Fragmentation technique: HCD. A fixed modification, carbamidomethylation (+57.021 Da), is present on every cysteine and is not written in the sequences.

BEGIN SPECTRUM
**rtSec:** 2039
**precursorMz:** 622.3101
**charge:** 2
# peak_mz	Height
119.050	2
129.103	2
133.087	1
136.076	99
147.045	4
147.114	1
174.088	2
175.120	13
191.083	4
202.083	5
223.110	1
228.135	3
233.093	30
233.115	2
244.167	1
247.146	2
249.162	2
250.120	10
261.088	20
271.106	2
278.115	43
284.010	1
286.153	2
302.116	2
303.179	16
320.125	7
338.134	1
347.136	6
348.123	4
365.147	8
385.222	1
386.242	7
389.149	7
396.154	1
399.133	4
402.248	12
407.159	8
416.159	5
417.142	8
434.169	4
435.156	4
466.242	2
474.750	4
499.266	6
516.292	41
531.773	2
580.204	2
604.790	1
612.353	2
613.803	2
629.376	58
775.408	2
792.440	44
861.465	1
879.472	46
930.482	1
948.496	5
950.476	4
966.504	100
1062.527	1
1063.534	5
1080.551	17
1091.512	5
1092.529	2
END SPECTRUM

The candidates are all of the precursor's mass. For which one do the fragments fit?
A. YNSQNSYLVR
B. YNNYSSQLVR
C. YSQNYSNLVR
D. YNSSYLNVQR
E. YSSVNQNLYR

Answer: D

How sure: high
Identified fragments: 136.076 Imm-Y, 174.088 int NS-CO, 175.120 y(1), 202.083 int NS, 228.135 int LN, 250.120 a(2), 261.088 b(2)-NH3, 278.115 b(2), 286.153 y(2)-NH3, 303.179 y(2), 320.125 int SSY-H2O, 338.134 int SSY, 347.136 b(3)-H2O, 348.123 b(3)-NH3, 365.147 b(3), 385.222 y(3)-NH3, 402.248 y(3), 434.169 b(4)-H2O, 435.156 b(4)-NH3, 474.750 y(8)-H2O^2+, 499.266 y(4)-NH3, 516.292 y(4), 531.773 y(9)-H2O^2+, 612.353 y(5)-NH3, 613.803 parent-NH3^2+, 629.376 y(5), 775.408 y(6)-NH3, 792.440 y(6), 861.465 y(7)-H2O, 879.472 y(7), 948.496 y(8)-H2O, 966.504 y(8), 1080.551 y(9)